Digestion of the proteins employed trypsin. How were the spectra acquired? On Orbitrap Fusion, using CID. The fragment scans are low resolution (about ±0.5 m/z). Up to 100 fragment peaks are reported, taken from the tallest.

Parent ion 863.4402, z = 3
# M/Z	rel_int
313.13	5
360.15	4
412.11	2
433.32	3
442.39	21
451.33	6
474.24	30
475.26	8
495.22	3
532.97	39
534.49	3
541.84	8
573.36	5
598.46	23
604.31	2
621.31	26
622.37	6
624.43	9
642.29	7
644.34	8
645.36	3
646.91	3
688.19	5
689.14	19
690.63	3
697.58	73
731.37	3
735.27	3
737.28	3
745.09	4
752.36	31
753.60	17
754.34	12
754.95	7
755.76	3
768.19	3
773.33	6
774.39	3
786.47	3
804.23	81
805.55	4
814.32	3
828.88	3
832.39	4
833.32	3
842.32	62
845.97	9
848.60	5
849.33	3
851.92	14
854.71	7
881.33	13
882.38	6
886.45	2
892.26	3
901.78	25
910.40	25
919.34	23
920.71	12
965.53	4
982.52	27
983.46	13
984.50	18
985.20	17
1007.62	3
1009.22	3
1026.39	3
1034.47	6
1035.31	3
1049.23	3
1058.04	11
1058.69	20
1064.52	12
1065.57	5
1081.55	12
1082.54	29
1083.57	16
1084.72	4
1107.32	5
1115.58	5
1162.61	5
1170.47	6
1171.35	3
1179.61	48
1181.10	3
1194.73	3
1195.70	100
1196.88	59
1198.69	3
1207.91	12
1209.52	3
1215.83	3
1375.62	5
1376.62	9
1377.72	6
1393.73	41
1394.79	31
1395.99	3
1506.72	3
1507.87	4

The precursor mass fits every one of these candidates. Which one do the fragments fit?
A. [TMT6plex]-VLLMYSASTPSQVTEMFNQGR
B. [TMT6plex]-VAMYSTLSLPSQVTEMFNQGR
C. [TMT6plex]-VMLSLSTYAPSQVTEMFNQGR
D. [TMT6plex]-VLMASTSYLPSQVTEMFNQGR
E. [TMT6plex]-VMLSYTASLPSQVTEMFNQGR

It is D, [TMT6plex]-VLMASTSYLPSQVTEMFNQGR.

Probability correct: 99%
Peak labels: 1195.70 -> b9, 804.23 -> b13++, 697.58 -> y12++, 1196.88 -> b9 isotope, 1393.73 -> y12, 752.36 -> y6, 1394.79 -> y12 isotope, 474.24 -> y4, 1082.54 -> b8, 982.52 -> y8, 621.31 -> y5, 598.46 -> b9++, 919.34 -> b15++ or b7, 442.39 -> b2, 984.50 -> b16++, 1083.57 -> b8 isotope, 983.46 -> y8 isotope, 881.33 -> y7, 1081.55 -> y9, 1064.52 -> y9-NH3 or b8-H2O, 1207.91 -> b20++, 754.34 -> b12++ or y13++, 1058.04 -> b17++, 1376.62 -> y12-NH3, 644.34 -> b4, 475.26 -> y4 isotope, 1377.72 -> y12-NH3 isotope, 882.38 -> y7 isotope, 622.37 -> y5 isotope, 573.36 -> b3, 1375.62 -> y12-H2O, 360.15 -> y3, 1507.87 -> b12, 645.36 -> b4 isotope, 1209.52 -> y10, 646.91 -> b10++, 1506.72 -> y13, 731.37 -> b5, 604.31 -> y5-NH3